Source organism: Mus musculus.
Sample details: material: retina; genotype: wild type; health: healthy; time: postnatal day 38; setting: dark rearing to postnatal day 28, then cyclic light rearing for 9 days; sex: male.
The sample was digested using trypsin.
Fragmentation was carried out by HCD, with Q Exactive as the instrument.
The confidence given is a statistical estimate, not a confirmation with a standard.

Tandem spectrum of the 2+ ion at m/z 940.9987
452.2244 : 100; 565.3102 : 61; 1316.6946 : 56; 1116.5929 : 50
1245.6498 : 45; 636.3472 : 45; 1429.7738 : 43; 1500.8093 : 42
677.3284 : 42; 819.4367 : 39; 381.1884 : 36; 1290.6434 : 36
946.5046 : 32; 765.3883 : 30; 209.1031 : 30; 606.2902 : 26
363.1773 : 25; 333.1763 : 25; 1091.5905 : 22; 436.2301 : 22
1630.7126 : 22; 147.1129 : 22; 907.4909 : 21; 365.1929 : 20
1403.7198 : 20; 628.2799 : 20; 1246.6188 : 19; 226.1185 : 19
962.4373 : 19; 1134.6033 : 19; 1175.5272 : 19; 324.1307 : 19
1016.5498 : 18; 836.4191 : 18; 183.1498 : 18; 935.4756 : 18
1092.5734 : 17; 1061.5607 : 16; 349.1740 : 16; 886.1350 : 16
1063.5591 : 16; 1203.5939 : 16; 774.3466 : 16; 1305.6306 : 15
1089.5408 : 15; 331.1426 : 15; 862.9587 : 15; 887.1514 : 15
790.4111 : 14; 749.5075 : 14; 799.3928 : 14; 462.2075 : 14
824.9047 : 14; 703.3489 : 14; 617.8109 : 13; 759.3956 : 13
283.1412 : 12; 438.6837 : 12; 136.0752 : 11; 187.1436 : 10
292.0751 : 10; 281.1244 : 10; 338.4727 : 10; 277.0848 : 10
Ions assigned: 147.11 (y1) | 333.18 (y3) | 606.29 (y5) | 677.33 (y6) | 790.41 (y7) | 946.50 (y9) | 1245.65 (y12) | 1316.69 (y13) | 1429.77 (y14) | 1500.81 (y15) | 819.44 (y16^2) | 862.96 (y17^2) | 381.19 (b3) | 452.22 (b4) | 565.31 (b5) | 636.35 (b6) | 765.39 (b7) | 1091.59 (b11) | 226.12 (b2-H2O) | 363.18 (b3-H2O) | 209.10 (internal HA) | 331.14 (internal C(+57.02)IG)
Candidate: (+57.02)-VSHALAEGLGVIAC(+57.02)IGEK 90%
Modifications: carbamidomethylation on the N-terminus and carbamidomethylation on C14; Precursor error: +0.1 ppm; Share of listed intensity explained: 52%; Cleavages seen: 13 of 17; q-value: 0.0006; Source protein: Triosephosphate isomerase (Tpi1, P17751); Position in protein: 114-131; Organism: Mus musculus; Observed mass: 1879.983 Da